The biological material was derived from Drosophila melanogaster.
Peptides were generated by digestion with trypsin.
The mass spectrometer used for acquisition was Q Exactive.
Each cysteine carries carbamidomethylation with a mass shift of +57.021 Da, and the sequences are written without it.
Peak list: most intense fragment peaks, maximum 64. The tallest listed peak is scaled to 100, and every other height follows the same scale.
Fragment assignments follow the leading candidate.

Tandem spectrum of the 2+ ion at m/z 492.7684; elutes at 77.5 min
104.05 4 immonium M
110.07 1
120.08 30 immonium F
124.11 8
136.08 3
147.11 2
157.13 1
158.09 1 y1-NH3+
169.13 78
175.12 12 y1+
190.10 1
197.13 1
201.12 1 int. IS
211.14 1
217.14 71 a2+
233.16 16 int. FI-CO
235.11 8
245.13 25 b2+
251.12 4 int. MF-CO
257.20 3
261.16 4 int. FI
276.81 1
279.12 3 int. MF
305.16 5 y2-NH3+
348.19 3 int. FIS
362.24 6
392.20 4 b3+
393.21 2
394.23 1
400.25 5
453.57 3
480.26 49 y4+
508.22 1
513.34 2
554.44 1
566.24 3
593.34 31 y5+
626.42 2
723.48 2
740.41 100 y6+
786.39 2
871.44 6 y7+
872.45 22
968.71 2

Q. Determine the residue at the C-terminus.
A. Arginine [R].

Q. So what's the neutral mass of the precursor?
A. 983.522 Da [(m/z − 1.00728) × 2].

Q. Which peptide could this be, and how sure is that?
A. LMFISAFR
Match confidence: 0.99

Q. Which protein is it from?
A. Dynein heavy chain at 16F (Dhc16F, Q9VWZ3), residues 3411 to 3418.

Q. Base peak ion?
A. m/z 740.41 is identified as y6+, representing the last 6 residues (FISAFR), charge 1+.